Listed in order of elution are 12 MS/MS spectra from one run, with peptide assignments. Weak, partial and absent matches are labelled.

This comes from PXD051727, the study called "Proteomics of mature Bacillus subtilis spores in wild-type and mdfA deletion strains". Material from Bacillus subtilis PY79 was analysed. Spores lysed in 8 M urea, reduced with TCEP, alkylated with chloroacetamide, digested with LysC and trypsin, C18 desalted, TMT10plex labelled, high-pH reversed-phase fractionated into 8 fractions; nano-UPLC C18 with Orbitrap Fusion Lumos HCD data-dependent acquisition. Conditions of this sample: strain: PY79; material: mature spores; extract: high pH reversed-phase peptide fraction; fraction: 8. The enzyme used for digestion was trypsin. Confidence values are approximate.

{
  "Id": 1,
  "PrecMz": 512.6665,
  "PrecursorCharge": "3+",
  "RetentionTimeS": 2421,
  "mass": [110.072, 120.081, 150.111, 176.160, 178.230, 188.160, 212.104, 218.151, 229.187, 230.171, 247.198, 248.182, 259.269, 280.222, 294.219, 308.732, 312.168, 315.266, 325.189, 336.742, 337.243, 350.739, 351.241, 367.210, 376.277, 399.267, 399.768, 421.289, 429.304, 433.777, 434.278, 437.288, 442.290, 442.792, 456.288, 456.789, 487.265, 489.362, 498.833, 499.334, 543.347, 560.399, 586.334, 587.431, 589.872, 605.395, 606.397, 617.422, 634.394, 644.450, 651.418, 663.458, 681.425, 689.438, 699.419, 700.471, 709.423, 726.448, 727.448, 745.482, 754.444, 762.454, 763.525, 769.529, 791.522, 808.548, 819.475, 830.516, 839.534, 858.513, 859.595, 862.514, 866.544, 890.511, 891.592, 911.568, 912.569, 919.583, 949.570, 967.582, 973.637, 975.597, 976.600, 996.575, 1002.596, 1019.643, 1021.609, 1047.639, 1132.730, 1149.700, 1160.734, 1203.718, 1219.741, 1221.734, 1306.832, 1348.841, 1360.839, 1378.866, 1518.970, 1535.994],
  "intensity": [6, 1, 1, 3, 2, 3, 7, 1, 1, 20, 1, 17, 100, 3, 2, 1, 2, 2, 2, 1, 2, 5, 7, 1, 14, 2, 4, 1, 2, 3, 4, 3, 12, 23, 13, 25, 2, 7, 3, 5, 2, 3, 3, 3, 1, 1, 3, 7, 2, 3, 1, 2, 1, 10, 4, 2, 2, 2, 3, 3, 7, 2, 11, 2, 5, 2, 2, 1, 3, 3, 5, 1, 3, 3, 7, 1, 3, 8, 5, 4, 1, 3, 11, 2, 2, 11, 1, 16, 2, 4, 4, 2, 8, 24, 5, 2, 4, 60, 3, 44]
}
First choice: [TMT6plex]-K[TMT6plex]GFQGAIK[TMT6plex]
Est. probability: 99%
Other contenders: none
Ion assignments: 120.081 Imm-F | 230.171 whole tag | 294.219 b1(2+) | 376.277 y1 | 489.362 y2 | 560.399 y3 | 587.431 b1 | 617.422 y4 | 644.450 b2 | 745.482 y5 | 763.525 a3 | 791.522 b3 | 919.583 b4 | 949.570 y7 | 976.600 b5 | 1019.643 a6 | 1047.639 b6 | 1132.730 a7 | 1160.734 b7 | 1535.994 precursor

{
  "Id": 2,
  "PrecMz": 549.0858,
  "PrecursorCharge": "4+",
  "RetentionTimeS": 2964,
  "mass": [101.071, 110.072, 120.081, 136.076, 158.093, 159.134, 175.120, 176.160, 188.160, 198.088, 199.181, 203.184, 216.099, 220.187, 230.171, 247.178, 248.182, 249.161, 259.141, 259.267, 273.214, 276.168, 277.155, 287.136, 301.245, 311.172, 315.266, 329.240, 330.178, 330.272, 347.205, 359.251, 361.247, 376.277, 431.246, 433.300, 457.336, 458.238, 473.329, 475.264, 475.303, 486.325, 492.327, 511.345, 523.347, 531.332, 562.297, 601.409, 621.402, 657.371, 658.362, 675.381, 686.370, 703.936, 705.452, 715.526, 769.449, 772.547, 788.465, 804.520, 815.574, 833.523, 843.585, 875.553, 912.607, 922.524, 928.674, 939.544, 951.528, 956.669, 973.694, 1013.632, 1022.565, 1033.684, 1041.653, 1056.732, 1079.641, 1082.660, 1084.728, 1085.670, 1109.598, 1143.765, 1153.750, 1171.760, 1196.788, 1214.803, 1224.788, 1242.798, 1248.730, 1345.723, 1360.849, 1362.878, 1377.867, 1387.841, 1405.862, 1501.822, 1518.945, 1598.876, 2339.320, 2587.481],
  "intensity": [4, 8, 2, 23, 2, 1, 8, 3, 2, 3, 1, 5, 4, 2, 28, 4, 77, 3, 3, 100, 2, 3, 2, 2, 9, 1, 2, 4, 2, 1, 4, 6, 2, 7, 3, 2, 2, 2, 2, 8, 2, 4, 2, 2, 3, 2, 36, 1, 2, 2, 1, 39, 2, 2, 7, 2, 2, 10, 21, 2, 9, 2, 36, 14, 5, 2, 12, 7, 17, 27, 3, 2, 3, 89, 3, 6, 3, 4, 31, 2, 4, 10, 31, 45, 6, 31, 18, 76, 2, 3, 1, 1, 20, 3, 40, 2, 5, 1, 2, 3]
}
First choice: K[TMT6plex]K[TMT6plex]GALQSAYLLSQATR
Est. probability: 99%
Other contenders: none
Ion assignments: 101.071 Imm-Q | 136.076 Imm-Y | 158.093 y1-NH3 | 175.120 y1 | 198.088 QS-H2O internal | 216.099 QS internal | 230.171 whole tag | 249.161 YL-CO internal | 259.141 y2-NH3 | 276.168 y2 | 277.155 YL internal | 287.136 QSA internal | 330.178 y3-NH3 | 330.272 a1 | 347.205 y3 | 458.238 y4-NH3 | 475.264 y4 | 486.325 K[TMT6plex]GA internal | 562.297 y5 | 657.371 y6-H2O | 675.381 y6 | 715.526 b2 | 772.547 b3 | 788.465 y7 | 843.585 b4 | 928.674 a5 | 951.528 y8 | 956.669 b5 | 1022.565 y9 | 1056.732 a6 | 1084.728 b6 | 1109.598 y10 | 1143.765 a7 | 1153.750 b7-H2O | 1171.760 b7 | 1214.803 a8 | 1224.788 b8-H2O | 1242.798 b8 | 1377.867 a9 | 1387.841 b9-H2O | 1405.862 b9 | 1518.945 b10

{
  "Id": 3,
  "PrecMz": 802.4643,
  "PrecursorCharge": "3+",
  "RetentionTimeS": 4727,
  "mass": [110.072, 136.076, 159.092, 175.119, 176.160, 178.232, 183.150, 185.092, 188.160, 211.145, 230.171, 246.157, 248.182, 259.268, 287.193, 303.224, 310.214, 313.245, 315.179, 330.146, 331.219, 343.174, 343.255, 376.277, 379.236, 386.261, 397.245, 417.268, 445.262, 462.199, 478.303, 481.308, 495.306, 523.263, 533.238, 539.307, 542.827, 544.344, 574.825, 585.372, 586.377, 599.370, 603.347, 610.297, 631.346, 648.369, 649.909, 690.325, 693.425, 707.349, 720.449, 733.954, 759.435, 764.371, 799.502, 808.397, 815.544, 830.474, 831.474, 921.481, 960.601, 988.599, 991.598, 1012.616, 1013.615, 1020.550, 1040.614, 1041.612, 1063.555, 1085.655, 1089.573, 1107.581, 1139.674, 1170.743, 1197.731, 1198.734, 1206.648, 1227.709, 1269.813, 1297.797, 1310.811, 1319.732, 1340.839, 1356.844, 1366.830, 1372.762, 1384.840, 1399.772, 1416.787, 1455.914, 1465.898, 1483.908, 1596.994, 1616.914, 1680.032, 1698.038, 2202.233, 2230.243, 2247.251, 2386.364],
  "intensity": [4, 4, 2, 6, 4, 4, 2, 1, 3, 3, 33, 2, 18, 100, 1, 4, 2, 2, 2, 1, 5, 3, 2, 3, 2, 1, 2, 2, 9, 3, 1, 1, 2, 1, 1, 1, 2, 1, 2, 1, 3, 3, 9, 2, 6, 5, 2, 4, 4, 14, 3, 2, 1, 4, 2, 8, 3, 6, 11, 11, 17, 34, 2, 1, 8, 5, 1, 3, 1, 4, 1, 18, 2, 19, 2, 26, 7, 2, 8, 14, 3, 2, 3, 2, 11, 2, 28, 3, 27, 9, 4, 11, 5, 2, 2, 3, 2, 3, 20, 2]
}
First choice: [TMT6plex]-TNWK[TMT6plex]PLVSVITPSYNAR picked at isotope +1
Est. probability: 99%
Other contenders: none
Ion assignments: 136.076 Imm-Y | 159.092 Imm-W | 175.119 y1 | 183.150 PL-CO internal | 185.092 PS internal | 211.145 PL internal | 230.171 whole tag | 246.157 y2 | 303.224 a1 | 310.214 PLV internal | 331.219 b1 | 343.174 y3-NH3 | 397.245 PLVS internal | 417.268 a2 | 445.262 b2 | 462.199 PSYN internal | 523.263 y4 | 533.238 PSYNA internal | 544.344 WK[TMT6plex] internal | 603.347 a3 | 610.297 y5 | 631.346 b3 | 690.325 y6-NH3 | 707.349 y6 | 808.397 y7 | 921.481 y8 | 960.601 a4 | 988.599 b4 | 1020.550 y9 | 1085.655 b5 | 1089.573 y10-H2O | 1107.581 y10 | 1170.743 a6 | 1198.734 b6 | 1206.648 y11 | 1269.813 a7 | 1297.797 b7 | 1319.732 y12 | 1356.844 a8 | 1366.830 b8-H2O | 1384.840 b8 | 1399.772 y13-NH3 | 1416.787 y13 | 1455.914 a9 | 1465.898 b9-H2O | 1483.908 b9 | 1596.994 b10 | 1680.032 b11-H2O | 1698.038 b11

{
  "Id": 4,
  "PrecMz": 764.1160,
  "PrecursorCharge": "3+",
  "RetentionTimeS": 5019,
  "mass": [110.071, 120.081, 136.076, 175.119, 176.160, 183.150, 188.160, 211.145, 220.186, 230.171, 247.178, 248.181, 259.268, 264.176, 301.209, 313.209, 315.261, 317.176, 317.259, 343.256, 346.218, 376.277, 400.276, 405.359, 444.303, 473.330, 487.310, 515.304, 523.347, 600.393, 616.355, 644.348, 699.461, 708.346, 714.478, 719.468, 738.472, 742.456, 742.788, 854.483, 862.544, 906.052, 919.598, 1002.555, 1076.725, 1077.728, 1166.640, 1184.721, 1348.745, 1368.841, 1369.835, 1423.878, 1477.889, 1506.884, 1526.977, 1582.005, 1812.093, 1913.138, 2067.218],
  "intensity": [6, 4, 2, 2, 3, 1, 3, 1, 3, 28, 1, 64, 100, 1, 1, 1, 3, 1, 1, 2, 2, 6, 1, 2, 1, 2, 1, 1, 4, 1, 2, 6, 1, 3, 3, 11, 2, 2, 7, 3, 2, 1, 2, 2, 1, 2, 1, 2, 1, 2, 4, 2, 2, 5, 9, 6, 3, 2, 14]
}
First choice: [TMT6plex]-M[Oxidation]TTEPLFFK[TMT6plex]PVFK[TMT6plex] picked at isotope +2
Est. probability: 80%
Other contenders: none
Ion assignments: 120.081 Imm-F | 230.171 whole tag | 376.277 y1 | 515.304 b3-CH4SO | 523.347 y2 | 644.348 b4-CH4SO | 708.346 b4 | 719.468 y4 | 854.483 b6-CH4SO | 906.052 y11(2+) | 1076.725 y5 | 1077.728 y5 isotope

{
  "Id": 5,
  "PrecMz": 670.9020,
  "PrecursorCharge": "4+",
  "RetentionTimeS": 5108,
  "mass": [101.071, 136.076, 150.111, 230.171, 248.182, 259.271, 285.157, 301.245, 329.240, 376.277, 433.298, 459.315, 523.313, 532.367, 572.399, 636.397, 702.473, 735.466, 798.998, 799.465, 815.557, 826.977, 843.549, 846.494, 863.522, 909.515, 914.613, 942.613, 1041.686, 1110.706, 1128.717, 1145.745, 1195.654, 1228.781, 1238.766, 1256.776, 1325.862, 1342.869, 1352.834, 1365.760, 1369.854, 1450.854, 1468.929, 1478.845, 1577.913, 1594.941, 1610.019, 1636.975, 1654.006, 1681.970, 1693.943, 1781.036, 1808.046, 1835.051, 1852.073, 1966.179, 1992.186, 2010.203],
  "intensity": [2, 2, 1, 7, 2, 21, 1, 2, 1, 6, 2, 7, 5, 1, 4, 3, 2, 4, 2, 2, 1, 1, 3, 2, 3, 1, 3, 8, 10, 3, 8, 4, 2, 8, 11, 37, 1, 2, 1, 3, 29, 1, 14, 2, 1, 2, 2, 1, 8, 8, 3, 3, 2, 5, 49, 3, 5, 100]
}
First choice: [TMT6plex]-K[TMT6plex]QQVVSQLVQGVQYLM[Oxidation]K[TMT6plex] picked at isotope +1
Est. probability: 99%
Other contenders: none
Ion assignments: 101.071 Imm-Q | 136.076 Imm-Y | 230.171 whole tag | 285.157 VQG internal | 376.277 y1 | 459.315 y2-CH4SO | 523.313 y2 | 572.399 y3-CH4SO | 636.397 y3 | 735.466 y4-CH4SO | 798.998 b10(2+) | 799.465 y4 | 815.557 a3 | 843.549 b3 | 863.522 y5-CH4SO | 942.613 b4 | 1041.686 b5 | 1110.706 b6-H2O | 1128.717 b6 | 1228.781 a7 | 1238.766 b7-H2O | 1256.776 b7 | 1352.834 b8-NH3 | 1369.854 b8 | 1468.929 b9 | 1636.975 b11-NH3 | 1654.006 b11

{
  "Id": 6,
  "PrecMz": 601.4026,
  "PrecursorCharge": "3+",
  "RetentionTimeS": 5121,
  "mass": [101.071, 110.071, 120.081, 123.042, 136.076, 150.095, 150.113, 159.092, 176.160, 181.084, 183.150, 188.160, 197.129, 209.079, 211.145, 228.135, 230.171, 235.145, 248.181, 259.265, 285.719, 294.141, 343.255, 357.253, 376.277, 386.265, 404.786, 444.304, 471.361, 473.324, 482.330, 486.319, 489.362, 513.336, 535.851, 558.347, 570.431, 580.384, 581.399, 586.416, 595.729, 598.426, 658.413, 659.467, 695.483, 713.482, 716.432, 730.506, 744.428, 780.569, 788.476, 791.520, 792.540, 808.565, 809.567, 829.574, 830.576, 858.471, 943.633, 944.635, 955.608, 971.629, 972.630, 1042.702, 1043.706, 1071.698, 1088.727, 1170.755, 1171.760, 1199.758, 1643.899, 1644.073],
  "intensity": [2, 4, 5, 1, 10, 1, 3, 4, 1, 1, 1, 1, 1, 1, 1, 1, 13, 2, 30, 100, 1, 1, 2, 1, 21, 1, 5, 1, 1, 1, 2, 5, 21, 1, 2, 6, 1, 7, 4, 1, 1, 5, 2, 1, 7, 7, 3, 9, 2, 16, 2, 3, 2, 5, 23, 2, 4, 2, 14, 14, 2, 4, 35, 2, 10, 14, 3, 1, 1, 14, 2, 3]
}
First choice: [TMT6plex]-RLVPLYVQLLK[TMT6plex] picked at isotope +2
Est. probability: 99%
Other contenders: none
Ion assignments: 101.071 Imm-Q | 136.076 Imm-Y | 230.171 whole tag | 376.277 y1 | 404.786 b5(2+) | 471.361 a2 | 482.330 b2-NH3 | 486.319 b6(2+) | 489.362 y2 | 535.851 b7(2+) | 570.431 a3 | 581.399 b3-NH3 | 598.426 b3 | 695.483 b4 | 713.482 y4-NH3 | 730.506 y4 | 780.569 a5 | 808.565 b5 | 809.567 b5 isotope | 829.574 y5 | 830.576 y5 isotope | 943.633 a6 | 944.635 a6 isotope | 971.629 b6 | 972.630 b6 isotope

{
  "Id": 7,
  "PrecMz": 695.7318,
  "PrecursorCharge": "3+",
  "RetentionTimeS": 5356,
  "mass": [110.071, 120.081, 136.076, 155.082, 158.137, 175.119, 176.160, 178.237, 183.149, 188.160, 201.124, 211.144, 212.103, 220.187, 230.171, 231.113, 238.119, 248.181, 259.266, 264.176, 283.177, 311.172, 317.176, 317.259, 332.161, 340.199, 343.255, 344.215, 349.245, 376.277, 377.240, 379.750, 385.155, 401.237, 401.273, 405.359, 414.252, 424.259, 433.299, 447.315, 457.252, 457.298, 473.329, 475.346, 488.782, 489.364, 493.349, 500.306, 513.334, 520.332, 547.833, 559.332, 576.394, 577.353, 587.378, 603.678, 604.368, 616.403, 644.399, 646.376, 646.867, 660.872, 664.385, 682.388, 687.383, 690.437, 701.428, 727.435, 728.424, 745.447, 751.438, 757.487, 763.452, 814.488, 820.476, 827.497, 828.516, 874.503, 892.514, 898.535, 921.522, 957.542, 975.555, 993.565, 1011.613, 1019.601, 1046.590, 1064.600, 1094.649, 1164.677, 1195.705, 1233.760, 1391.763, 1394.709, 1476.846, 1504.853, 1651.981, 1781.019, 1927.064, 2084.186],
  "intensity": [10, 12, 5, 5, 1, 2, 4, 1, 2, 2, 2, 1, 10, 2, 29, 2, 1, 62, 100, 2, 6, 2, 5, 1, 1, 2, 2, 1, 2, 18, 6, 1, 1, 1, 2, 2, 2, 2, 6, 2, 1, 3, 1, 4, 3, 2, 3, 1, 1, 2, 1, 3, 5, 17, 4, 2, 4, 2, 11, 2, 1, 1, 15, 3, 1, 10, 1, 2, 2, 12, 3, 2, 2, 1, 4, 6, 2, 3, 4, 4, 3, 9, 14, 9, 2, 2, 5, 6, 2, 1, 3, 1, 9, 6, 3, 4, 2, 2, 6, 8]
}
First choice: [TMT6plex]-FPLGTFTAVTGVSGSGK[TMT6plex] picked at isotope +1
Est. probability: 99%
Other contenders: none
Ion assignments: 120.081 Imm-F | 230.171 whole tag | 349.245 a1 | 376.277 y1 | 377.240 b1 | 433.299 y2 | 520.332 y3 | 577.353 y4 | 587.378 b3 | 616.403 a4 | 644.399 b4 | 646.376 y5-H2O | 664.385 y5 | 727.435 b5-H2O | 745.447 b5 | 763.452 y6 | 820.476 y7 | 874.503 b6-H2O | 892.514 b6 | 921.522 y8 | 975.555 b7-H2O | 993.565 b7 | 1046.590 b8-H2O | 1064.600 b8 | 2084.186 precursor

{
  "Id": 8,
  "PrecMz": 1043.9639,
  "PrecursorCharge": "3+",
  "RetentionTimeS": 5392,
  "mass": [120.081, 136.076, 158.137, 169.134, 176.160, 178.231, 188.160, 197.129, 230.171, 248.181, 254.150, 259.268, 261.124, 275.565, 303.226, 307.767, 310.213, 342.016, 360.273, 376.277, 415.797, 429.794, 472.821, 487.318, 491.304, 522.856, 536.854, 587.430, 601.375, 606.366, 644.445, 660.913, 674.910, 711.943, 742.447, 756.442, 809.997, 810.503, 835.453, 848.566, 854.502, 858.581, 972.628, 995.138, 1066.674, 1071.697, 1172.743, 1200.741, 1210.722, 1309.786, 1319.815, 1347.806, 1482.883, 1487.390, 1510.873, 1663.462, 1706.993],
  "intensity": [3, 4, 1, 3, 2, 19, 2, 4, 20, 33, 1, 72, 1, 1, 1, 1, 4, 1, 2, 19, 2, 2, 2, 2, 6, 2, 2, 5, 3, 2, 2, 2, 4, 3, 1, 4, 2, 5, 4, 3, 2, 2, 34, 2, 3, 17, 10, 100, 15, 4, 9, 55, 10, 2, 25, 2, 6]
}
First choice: [TMT6plex]-K[TMT6plex]GTLNVEFYPVLVGSAFK[TMT6plex]N[Deamidated]K[TMT6plex] picked at isotope +1
Est. probability: 90%
Other contenders: none
Ion assignments: 120.081 Imm-F | 136.076 Imm-Y | 169.134 PV-CO internal | 197.129 PV internal | 230.171 whole tag | 261.124 YP internal | 310.213 PVL internal | 376.277 y1 | 429.794 b4(2+) | 491.304 y2 | 587.430 b1 | 644.445 b2 | 711.943 y9(2+) | 809.997 y11(2+) | 810.503 y11(2+) isotope | 848.566 y3 | 858.581 b4 | 972.628 b5 | 1066.674 y5 | 1071.697 b6 | 1172.743 a7 | 1200.741 b7 | 1210.722 y7 | 1309.786 y8 | 1319.815 a8 | 1347.806 b8 | 1482.883 a9 | 1510.873 b9 | 1706.993 b11

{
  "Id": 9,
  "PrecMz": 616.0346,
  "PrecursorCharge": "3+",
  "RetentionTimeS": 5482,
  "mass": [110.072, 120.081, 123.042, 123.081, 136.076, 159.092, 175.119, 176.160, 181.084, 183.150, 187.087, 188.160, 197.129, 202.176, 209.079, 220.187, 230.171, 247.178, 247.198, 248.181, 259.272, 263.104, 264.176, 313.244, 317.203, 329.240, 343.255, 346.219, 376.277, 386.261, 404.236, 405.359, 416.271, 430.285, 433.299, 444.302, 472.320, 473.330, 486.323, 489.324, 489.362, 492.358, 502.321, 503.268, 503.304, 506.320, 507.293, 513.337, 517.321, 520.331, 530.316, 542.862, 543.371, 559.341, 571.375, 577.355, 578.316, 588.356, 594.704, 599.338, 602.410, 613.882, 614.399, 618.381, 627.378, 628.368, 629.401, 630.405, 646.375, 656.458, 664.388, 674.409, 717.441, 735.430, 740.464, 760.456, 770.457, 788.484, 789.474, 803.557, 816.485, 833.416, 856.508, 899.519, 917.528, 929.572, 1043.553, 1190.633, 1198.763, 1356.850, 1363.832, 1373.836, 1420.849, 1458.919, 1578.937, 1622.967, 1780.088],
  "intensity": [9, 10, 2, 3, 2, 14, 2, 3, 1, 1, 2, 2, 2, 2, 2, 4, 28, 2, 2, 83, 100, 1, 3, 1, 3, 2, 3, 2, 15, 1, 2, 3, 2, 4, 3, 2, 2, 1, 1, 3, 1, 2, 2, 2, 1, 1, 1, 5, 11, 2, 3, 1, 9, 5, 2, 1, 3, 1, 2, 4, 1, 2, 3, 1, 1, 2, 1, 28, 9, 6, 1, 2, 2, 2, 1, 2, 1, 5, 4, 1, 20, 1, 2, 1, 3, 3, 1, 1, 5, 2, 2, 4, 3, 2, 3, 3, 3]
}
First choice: unidentified

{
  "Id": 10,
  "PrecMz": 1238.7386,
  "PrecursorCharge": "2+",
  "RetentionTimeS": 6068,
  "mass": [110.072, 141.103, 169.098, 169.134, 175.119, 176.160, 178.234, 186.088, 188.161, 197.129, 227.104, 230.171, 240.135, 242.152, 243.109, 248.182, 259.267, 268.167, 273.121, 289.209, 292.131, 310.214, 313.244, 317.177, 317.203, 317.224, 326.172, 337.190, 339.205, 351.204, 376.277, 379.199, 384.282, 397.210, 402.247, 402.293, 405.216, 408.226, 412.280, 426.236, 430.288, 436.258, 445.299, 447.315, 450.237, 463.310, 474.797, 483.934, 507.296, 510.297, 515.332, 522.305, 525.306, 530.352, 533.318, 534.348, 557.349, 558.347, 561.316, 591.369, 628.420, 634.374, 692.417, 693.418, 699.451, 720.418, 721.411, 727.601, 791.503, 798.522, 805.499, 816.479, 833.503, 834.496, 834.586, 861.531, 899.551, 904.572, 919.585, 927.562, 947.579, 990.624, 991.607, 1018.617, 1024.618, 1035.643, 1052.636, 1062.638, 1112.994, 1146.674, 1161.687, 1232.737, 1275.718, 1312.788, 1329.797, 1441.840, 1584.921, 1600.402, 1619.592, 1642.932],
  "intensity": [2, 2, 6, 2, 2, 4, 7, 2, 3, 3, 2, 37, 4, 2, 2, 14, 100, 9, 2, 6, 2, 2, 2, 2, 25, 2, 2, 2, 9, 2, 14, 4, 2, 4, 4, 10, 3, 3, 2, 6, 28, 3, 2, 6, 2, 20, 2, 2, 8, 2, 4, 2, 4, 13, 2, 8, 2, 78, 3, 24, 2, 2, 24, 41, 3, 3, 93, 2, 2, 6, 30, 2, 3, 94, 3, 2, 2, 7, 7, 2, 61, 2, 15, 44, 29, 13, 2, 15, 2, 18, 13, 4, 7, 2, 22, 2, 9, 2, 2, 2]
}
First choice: [TMT6plex]-SLQYLLAQPAVASVITGASK[TMT6plex] picked at isotope +1
Est. probability: 99%
Other contenders: none
Ion assignments: 141.103 PA-CO internal | 169.098 PA internal | 230.171 whole tag | 242.152 LQ internal | 268.167 PAV internal | 289.209 a1 | 292.131 QY internal | 317.203 b1 | 339.205 PAVA internal | 376.277 y1 | 402.293 a2 | 405.216 LQY internal | 412.280 b2-H2O | 426.236 PAVAS internal | 430.288 b2 | 445.299 y2-H2O | 463.310 y2 | 525.306 PAVASV internal | 530.352 a3 | 534.348 y3 | 558.347 b3 | 591.369 y4 | 692.417 y5 | 693.418 a4 | 721.411 b4 | 805.499 y6 | 816.479 b5-H2O | 834.496 b5 | 904.572 y7 | 919.585 a6 | 947.579 b6 | 990.624 a7 | 991.607 y8 | 1018.617 b7 | 1062.638 y9 | 1146.674 b8 | 1232.737 y11 | 1329.797 y12

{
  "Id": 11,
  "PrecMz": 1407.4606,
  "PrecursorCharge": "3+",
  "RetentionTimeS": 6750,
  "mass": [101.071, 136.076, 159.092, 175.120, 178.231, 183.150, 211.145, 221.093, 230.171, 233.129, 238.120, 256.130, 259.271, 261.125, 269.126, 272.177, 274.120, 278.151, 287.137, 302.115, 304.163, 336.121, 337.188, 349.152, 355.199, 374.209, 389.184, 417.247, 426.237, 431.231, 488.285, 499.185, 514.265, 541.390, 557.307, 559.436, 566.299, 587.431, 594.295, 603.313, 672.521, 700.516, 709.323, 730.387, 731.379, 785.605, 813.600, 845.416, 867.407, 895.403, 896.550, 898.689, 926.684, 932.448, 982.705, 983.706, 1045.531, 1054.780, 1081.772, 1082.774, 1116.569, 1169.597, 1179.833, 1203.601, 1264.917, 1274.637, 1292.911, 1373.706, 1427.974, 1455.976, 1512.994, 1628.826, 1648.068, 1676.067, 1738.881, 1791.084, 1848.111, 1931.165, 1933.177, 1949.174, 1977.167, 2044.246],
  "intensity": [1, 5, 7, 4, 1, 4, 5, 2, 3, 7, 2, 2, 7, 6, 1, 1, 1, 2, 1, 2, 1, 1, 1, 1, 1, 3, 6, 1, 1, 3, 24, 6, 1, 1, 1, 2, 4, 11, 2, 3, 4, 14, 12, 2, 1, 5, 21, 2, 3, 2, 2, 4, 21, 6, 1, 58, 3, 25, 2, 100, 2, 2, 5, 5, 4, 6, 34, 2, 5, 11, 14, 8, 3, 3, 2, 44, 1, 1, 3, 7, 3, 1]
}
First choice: [TMT6plex]-K[TMT6plex]IIIGVPLYGYDWIIPYQPGTVASAISNQN[Deamidated]AIER picked at isotope +1
Est. probability: 85%
Other contenders: none
Ion assignments: 101.071 Imm-Q | 136.076 Imm-Y | 159.092 Imm-W | 175.120 y1 | 183.150 PL-CO internal | 211.145 PL internal | 221.093 YG internal | 230.171 whole tag | 233.129 PY-CO internal | 238.120 PGT-H2O internal | 256.130 PGT internal | 261.125 PY internal | 274.120 DW-CO internal | 287.137 y2-NH3 | 302.115 DW internal | 304.163 y2 | 336.121 GYD internal | 355.199 PGTV internal | 374.209 PLY internal | 389.184 PYQ internal | 417.247 y3 | 426.237 PGTVA internal | 431.231 PLYG internal | 488.285 y4 | 499.185 YGYD internal | 514.265 y9-H2O(2+) | 559.436 a1 | 587.431 b1 | 594.295 PLYGY internal | 603.313 y5 | 672.521 a2 | 700.516 b2 | 709.323 PLYGYD internal | 785.605 a3 | 813.600 b3 | 845.416 y7 | 898.689 a4 | 926.684 b4 | 932.448 y8 | 983.706 b5 | 1045.531 y9 | 1054.780 a6 | 1082.774 b6 | 1116.569 y10 | 1179.833 b7 | 1203.601 y11 | 1264.917 a8 | 1274.637 y12 | 1292.911 b8 | 1373.706 y13 | 1427.974 a9 | 1455.976 b9 | 1512.994 b10 | 1628.826 y16 | 1648.068 a11 | 1676.067 b11 | 1738.881 y17-H2O | 1791.084 b12 | 1949.174 a13 | 1977.167 b13

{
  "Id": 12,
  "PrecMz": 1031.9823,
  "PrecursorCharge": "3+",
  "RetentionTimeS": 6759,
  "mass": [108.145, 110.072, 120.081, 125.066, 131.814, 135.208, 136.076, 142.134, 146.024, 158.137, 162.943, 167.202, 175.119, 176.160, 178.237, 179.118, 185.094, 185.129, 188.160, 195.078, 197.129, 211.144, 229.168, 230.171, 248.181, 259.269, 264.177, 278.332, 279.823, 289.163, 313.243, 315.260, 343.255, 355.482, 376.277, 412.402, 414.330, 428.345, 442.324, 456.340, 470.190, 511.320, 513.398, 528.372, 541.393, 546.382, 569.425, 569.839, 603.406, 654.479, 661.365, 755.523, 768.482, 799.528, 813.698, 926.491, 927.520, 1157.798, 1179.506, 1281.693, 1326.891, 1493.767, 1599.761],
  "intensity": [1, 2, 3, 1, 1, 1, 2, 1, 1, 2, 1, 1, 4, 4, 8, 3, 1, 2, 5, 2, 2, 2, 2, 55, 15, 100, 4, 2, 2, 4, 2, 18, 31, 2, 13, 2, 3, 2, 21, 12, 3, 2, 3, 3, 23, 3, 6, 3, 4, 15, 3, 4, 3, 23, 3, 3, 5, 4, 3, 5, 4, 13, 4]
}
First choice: [TMT6plex]-IVVLTNEGTEALLALGIK[TMT6plex]PVGAVK[TMT6plex] picked at isotope +1
Est. probability: 90%
Other contenders: none
Ion assignments: 230.171 whole tag | 315.260 a1 | 343.255 b1 | 376.277 y1 | 414.330 a2 | 442.324 b2 | 513.398 a3 | 528.372 y3-H2O | 541.393 b3 | 546.382 y3 | 603.406 y4 | 654.479 b4 | 755.523 b5 | 799.528 y6 | 1326.891 y9